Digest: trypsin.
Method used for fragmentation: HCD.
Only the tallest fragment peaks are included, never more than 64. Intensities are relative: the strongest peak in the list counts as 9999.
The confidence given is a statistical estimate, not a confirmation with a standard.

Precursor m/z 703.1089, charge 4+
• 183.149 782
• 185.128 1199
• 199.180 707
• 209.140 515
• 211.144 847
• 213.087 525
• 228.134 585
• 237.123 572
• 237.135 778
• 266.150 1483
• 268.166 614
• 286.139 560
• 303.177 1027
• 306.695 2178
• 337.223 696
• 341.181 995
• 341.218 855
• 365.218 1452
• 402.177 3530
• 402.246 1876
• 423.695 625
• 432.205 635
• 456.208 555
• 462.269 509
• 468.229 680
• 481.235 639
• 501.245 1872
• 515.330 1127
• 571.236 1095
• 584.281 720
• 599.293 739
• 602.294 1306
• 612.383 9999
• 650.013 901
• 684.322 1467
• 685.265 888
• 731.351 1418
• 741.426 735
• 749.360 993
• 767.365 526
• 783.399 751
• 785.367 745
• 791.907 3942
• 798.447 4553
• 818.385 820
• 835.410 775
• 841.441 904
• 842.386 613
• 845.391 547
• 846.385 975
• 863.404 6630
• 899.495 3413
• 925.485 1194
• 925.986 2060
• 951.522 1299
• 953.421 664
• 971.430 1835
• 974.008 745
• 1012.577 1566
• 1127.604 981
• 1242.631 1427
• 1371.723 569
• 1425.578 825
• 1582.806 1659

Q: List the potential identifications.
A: TYHVTFNPPAVPDKDDLTGEPLVQR
ID confidence: confident
Next best: none found

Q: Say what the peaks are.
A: 183.15 [internal-PL-28] | 209.14 [internal-HV-28] | 211.14 [internal-PL] | 213.09 [internal-PD] | 228.13 [internal-VQ] | 237.12 [a2] | 237.14 [internal-HV] | 266.15 [internal-PPA] | 268.17 [internal-PAV] | 303.18 [y2] | 306.70 [y5^2] | 341.18 [internal-PDK] | 341.22 [internal-LVQ] | 365.22 [internal-PPAV] | 402.18 [b3] | 402.25 [y3] | 423.70 [b7-17^2] | 432.21 [b7^2] | 456.21 [internal-PDKD] | 462.27 [internal-PPAVP] | 501.25 [b4] | 515.33 [y4] | 571.24 [internal-PDKDD] | 584.28 [b5-18] | 602.29 [b5] | 612.38 [y5] | 684.32 [internal-PDKDDL] | 731.35 [b6-18] | 741.43 [y6] | 749.36 [b6] | 783.40 [y14-17^2] | 791.91 [y14^2] | 798.45 [y7] | 835.41 [a7] | 841.44 [y15^2] | 845.39 [b7-18] | 846.39 [b7-17] | 863.40 [b7] | 899.50 [y8] | 925.49 [y17^2] | 925.99 [y17^2+i] | 974.01 [y18^2] | 1012.58 [y9] | 1127.60 [y10] | 1242.63 [y11] | 1582.81 [y14]